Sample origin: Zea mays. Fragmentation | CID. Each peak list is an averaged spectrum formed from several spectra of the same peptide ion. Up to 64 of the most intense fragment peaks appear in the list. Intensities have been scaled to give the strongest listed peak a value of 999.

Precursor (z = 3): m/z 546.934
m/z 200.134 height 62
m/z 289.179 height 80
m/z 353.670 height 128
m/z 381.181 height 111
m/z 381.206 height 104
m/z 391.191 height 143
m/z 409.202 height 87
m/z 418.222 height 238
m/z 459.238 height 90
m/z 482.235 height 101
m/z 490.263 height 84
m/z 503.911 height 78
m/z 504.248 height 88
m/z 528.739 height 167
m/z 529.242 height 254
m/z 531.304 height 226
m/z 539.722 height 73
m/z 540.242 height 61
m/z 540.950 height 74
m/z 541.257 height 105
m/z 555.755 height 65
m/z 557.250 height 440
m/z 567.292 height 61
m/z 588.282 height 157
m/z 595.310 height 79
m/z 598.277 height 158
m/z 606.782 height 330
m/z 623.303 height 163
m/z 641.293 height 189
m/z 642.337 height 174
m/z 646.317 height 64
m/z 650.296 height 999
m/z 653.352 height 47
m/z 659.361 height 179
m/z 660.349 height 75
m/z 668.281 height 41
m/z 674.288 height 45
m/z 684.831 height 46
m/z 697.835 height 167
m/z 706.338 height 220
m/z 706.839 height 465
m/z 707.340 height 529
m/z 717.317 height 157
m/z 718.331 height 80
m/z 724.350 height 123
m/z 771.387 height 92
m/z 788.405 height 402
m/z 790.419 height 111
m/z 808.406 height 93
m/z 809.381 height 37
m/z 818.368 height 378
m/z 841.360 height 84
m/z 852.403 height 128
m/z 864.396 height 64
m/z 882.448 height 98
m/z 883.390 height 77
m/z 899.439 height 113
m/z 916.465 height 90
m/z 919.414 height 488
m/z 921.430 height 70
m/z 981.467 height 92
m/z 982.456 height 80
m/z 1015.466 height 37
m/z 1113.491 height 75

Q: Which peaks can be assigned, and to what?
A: 381.181 internal-SVGH, 409.202 b4-H2O, 459.238 y3, 503.911 y13^3, 504.248 y13^3+i, 528.739 y8^2, 557.250 y9^2, 588.282 y4, 606.782 y10^2, 641.293 y11-H2O^2, 650.296 y11^2, 697.835 y12-H2O^2, 706.839 y12^2, 707.340 y12^2+i, 717.317 y5, 718.331 y5+i, 818.368 y6, 919.414 y7, 1113.491 y9

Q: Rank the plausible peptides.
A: {"EPLSVGHTTEEFHR": "99%"}